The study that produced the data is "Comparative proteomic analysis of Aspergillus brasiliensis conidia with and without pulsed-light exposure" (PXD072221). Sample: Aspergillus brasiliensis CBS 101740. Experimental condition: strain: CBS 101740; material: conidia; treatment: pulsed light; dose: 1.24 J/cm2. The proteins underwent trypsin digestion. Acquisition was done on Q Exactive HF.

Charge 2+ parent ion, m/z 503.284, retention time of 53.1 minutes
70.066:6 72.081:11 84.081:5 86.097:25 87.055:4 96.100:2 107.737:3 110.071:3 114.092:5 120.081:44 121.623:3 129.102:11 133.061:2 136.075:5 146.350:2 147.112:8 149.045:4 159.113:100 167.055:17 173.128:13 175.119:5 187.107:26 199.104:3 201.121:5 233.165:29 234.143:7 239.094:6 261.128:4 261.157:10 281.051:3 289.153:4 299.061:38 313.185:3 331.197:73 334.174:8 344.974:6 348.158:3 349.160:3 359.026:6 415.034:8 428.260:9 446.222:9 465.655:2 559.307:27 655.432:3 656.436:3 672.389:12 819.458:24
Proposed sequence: SVFIIDPSK [0.99]
Mods: none
Formula: C47H76N10O14
Share of listed intensity explained: 72%
Bond coverage: 7 of 8
From protein: Thioredoxin domain-containing protein (ASPBRDRAFT_44112, A0A1L9UHR9)
Position in protein: 135-143
Measured neutral mass: 1004.553 Da
Residues the ladder does not order: S1-V2
Assignments: y1 at 147.112 | y2 at 234.143 | y3 at 331.197 | y4 at 446.222 | y5 at 559.307 | y6 at 672.389 | y7 at 819.458 | b2 at 187.107 | b3 at 334.174 | y1-H2O at 129.102 | y3-H2O at 313.185 | a2 at 159.113 | int(FI-CO) at 233.165 | int(FI) at 261.157 | imm(P) at 70.066 | imm(V) at 72.081 | imm(K-NH3) at 84.081 | imm(L/I) at 86.097 | imm(F) at 120.081